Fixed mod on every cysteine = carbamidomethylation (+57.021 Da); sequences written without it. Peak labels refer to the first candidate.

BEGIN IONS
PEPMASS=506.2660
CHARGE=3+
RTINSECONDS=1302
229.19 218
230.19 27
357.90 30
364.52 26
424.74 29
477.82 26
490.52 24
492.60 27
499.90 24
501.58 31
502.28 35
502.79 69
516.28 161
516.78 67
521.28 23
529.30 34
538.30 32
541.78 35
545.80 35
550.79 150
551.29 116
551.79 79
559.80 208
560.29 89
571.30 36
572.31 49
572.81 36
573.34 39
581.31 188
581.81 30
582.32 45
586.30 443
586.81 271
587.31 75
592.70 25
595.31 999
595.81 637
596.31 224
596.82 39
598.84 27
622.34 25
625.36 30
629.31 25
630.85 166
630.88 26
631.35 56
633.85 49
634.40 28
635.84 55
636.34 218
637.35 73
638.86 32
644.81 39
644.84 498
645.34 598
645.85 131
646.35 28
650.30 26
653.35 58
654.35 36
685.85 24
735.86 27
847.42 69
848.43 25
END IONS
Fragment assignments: b_5 (636.34), b_8 (847.42), b_10++ (516.28), b_11++ (559.80), b_12++ (595.31), b_11-H2O++ (550.79), b_12-H2O++ (586.30), y_2 or b_2 (229.19), y_13++ or b_13++ (644.84), b_5 13C (637.35), b_8 13C (848.43)
Top candidate: DLRHNPGGPSSAVPL
Conf.: 0.99
Competing matches: none close
PTMs: none
Calculated monoisotopic mass: 1515.7794 Da
Error: -2.1 ppm
Cleavages seen: 5 of 14
Organism: Homo sapiens
Specificity: one end was not made by the enzyme
Order not fixed by the main ion series: D1-N5, P6-G8, P9-S10, V13-L15

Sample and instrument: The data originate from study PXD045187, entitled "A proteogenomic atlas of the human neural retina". Origin (species): Homo sapiens. Recorded for this sample: material: neural retina; clinical group: healthy (no visual impairment). The peptides result from digestion with chymotrypsin. The instrument in this experiment was timsTOF Pro 2. Fragments were measured at unit resolution, so match them within 0.5 m/z.